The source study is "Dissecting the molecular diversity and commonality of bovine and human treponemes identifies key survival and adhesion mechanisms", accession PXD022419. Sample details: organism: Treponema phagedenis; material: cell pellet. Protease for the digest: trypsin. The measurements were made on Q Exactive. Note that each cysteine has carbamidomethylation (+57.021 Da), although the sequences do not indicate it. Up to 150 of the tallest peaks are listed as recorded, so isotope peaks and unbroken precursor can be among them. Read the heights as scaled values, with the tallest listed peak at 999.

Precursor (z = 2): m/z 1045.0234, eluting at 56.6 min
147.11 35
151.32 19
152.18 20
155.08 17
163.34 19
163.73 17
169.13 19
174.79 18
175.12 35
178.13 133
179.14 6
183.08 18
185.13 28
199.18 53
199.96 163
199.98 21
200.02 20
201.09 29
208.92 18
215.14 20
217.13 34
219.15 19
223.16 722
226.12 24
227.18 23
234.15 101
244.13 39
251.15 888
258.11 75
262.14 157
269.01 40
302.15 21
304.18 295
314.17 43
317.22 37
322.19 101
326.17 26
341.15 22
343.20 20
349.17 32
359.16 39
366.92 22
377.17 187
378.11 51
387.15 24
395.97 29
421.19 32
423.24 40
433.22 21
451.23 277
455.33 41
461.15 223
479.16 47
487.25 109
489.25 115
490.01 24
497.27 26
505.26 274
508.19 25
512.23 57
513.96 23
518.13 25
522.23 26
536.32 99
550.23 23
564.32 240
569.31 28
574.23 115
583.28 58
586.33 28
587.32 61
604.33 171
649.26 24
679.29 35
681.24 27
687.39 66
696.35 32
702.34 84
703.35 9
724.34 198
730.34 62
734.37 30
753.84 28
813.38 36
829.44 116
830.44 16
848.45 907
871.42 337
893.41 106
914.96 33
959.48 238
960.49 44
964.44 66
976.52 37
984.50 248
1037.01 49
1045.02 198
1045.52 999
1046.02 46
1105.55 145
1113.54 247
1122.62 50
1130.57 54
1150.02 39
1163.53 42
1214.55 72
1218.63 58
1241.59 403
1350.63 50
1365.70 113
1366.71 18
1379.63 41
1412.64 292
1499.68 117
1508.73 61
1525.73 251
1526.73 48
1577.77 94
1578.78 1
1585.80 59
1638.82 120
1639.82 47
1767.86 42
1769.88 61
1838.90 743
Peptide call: HLAEICFLEQPFVKDDK
Reliability: 99%
Formula: C95H145N23O28S | Monoisotopic mass: 2088.0350 Da | Precursor mass error: -1.3 ppm | Share of listed intensity explained: 65% | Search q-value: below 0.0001 | Neutral mass: 2088.032 Da
Identified fragments:
147.11,y1
183.08,internal-AE-H2O
185.13,internal-LA
201.09,internal-AE
223.16,a2
226.12,internal-QP
244.13,y2-H2O
251.15,b2
258.11,internal-EQ
262.14,y2
304.18,b3-H2O
314.17,internal-LAE
322.19,b3
343.20,internal-VKD
359.16,y3-H2O
377.17,y3
421.19,internal-ICF
423.24,a4
433.22,b4-H2O
451.23,b4
487.25,y4-H2O
505.26,y4
536.32,a5
550.23,internal-EICF
564.32,b5
586.33,y5-H2O
587.32,internal-PFVKD
604.33,y5
696.35,a6
702.34,internal-PFVKDD
703.35,internal-PFVKDD 13C
724.34,b6
734.37,y6-NH3
848.45,y7
871.42,b7
959.48,y8-NH3
960.49,y8-NH3 13C
976.52,y8
984.50,b8
1045.02,p(2+)
1105.55,y9
1113.54,b9
1218.63,y10
1241.59,b10
1365.70,y11
1366.71,y11 13C
1525.73,y12
1526.73,y12 13C
1638.82,y13
1639.82,y13 13C
1767.86,y14
1838.90,y15
Probably co-isolated: IIGEATDNNAQAYFAYDSK/2 at m/z 1045.99, with b2 227.18, y2 234.15, y3 349.17, y4 512.23, y5 583.28, y6 730.34, y7 893.41, y8 964.44, y10 1163.53